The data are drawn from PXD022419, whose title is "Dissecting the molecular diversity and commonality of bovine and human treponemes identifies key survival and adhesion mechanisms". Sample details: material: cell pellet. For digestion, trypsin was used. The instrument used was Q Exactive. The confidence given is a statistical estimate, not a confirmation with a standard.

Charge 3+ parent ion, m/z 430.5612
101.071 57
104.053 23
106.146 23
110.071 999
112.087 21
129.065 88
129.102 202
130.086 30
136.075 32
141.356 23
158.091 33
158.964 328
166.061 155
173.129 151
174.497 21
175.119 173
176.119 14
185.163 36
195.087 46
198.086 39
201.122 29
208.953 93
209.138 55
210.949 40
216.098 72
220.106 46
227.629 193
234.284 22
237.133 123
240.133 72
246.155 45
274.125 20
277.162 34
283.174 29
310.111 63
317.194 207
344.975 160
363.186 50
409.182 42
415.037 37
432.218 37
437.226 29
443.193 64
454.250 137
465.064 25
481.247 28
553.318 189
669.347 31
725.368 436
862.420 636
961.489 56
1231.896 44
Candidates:
- AGSIVHGDVHAAR	99%
Modified residues: none
Theoretical neutral mass: 1288.6636 Da
Mass error: -1.4 ppm
Intensity explained: 71%
From protein: Polymer-forming cytoskeletal protein (HMPREF9195_02099, A0AA87NPF6)
Protein positions: 83-95
Precursor neutral mass: 1288.662 Da
Residues whose order the peaks leave open: A1-G2, G7-D8
Labelled peaks: a2 = 101.071, Imm-H = 110.071, Imm-R-NH3 = 112.087, b2 = 129.065, y1-NH3 = 158.091, internal-SI-CO = 173.129, y1 = 175.119, internal-HG = 195.087, b3-H2O = 198.086, internal-SI = 201.122, internal-VH-CO = 209.138, b3 = 216.098, y4++ = 227.629, internal-VH = 237.133, y2 = 246.155, y5++ = 277.162, internal-HGD = 310.111, y3 = 317.194, y7++ = 363.186, internal-VHGD = 409.182, y4-NH3 = 437.226, y4 = 454.250, y9++ = 481.247, y5 = 553.318, y7 = 725.368, y8 = 862.420, y9 = 961.489